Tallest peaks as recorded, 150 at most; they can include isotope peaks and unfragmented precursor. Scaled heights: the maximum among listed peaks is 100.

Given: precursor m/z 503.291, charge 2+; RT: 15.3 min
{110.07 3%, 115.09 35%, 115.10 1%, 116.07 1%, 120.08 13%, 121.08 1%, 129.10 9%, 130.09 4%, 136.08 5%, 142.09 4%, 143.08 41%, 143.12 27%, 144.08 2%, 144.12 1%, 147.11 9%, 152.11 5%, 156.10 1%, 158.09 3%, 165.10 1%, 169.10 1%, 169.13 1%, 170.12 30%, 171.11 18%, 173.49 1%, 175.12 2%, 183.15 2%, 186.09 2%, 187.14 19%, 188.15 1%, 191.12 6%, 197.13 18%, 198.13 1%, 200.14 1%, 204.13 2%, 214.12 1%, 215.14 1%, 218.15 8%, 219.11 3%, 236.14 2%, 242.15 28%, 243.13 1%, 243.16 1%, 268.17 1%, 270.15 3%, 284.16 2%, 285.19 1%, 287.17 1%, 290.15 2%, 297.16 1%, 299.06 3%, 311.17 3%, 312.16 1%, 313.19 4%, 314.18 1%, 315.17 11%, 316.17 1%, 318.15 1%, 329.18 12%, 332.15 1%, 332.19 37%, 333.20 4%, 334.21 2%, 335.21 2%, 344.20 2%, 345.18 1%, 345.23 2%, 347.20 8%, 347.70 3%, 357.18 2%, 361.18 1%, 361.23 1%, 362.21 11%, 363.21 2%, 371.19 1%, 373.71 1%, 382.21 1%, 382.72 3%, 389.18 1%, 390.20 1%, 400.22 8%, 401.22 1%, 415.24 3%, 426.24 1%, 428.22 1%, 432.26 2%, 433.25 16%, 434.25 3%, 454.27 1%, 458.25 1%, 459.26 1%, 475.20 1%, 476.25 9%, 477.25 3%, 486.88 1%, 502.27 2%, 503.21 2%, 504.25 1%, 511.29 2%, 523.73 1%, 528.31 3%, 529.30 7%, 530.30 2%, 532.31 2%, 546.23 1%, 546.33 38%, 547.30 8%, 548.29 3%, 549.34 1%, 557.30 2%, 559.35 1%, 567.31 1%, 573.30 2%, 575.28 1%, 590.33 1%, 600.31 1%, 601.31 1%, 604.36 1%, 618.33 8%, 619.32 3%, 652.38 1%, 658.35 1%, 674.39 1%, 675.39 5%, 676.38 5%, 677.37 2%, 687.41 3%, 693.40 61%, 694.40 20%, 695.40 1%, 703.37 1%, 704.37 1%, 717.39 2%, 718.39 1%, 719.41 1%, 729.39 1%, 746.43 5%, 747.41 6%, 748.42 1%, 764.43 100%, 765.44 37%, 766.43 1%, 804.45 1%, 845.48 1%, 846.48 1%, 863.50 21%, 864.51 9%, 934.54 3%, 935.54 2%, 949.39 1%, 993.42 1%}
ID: AAVAFK[hydroxyisobutyryl]NAK, probability 0.90
PTMs: hydroxyisobutyrylation on K6
Theoretical neutral mass: 1004.5655 Da
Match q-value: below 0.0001
Protein match: Gamma-soluble NSF attachment protein (Napg, Q9CWZ7)
Location: 41-49
Protein's organism: Mus musculus
Neutral mass: 1004.567 Da
Annotated peaks:
| m/z | ion |
|---|---|
| 115.09 | a2 |
| 120.08 | imm F |
| 121.08 | imm F+i |
| 129.10 | y1-H2O |
| 130.09 | y1-NH3 |
| 143.08 | b2 |
| 143.12 | internal AV-CO |
| 144.08 | b2+i |
| 144.12 | internal AV-CO+i |
| 147.11 | y1 |
| 158.09 | internal NA-CO |
| 171.11 | internal AV |
| 186.09 | internal NA |
| 191.12 | internal AF-CO |
| 200.14 | y2-H2O |
| 218.15 | y2 |
| 219.11 | internal AF |
| 242.15 | b3 |
| 243.16 | b3+i |
| 285.19 | a4 |
| 313.19 | b4 |
| 314.18 | y3-H2O |
| 315.17 | y3-NH3 |
| 316.17 | y3-NH3+i |
| 329.18 | b6-NH3²⁺ |
| 332.19 | y3 |
| 333.20 | y3+i |
| 334.21 | internal FK[hydroxyisobutyryl]-CO |
| 347.20 | y5²⁺ |
| 347.70 | y5²⁺+i |
| 362.21 | internal FK[hydroxyisobutyryl] |
| 363.21 | internal FK[hydroxyisobutyryl]+i |
| 382.72 | y6²⁺ |
| 400.22 | internal K[hydroxyisobutyryl]NA |
| 432.26 | y7²⁺ |
| 433.25 | internal AFK[hydroxyisobutyryl] |
| 434.25 | internal AFK[hydroxyisobutyryl]+i |
| 459.26 | y8-NH3²⁺ |
| 476.25 | internal FK[hydroxyisobutyryl]N |
| 477.25 | internal FK[hydroxyisobutyryl]N+i |
| 528.31 | y4-H2O |
| 529.30 | y4-NH3 |
| 546.33 | y4 |
| 674.39 | b6 |
| 693.40 | y5 |
| 694.40 | y5+i |
| 695.40 | y5+2i |
| 764.43 | y6 |
| 765.44 | y6+i |
| 846.48 | y7-NH3 |
| 863.50 | y7 |
| 864.51 | y7+i |
| 934.54 | y8 |
| 935.54 | y8+i |

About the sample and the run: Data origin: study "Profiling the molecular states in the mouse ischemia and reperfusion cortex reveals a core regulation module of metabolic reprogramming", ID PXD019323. In terms of species, the sample is from Mus musculus. Enzymatic digestion was performed using trypsin. Acquired on Q Exactive Plus with HCD.